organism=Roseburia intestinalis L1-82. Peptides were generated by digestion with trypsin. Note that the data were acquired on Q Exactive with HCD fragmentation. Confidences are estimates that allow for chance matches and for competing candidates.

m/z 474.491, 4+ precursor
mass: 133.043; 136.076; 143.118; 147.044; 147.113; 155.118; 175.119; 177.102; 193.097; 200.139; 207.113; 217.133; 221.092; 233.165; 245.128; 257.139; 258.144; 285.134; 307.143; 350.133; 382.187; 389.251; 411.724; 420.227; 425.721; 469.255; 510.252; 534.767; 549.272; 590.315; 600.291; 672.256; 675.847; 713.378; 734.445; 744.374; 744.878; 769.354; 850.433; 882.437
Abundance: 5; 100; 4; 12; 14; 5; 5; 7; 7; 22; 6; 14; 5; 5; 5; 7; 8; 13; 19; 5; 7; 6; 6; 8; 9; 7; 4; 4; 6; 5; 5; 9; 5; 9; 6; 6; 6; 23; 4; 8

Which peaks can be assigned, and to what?
133.043 C(cam) immonium
136.076 Y immonium
147.113 y1
193.097 internal-GY-CO
217.133 internal-PF-CO
221.092 internal-GY
245.128 internal-PF
257.139 internal-FH-CO
285.134 internal-FH
307.143 y2
350.133 internal-GYE
382.187 internal-PFH
420.227 y3
469.255 internal-HFAL
510.252 y8 2+
549.272 y4
600.291 internal-PFHFA
675.847 y11 2+
713.378 internal-PFHFAL
744.374 y12 2+
744.878 y12 2+ iso1
769.354 y6
882.437 y7

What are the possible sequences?
YPFHFALHIGYELC[Carbamidomethyl]K
Probability correct: 0.99

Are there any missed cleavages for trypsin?
None were missed.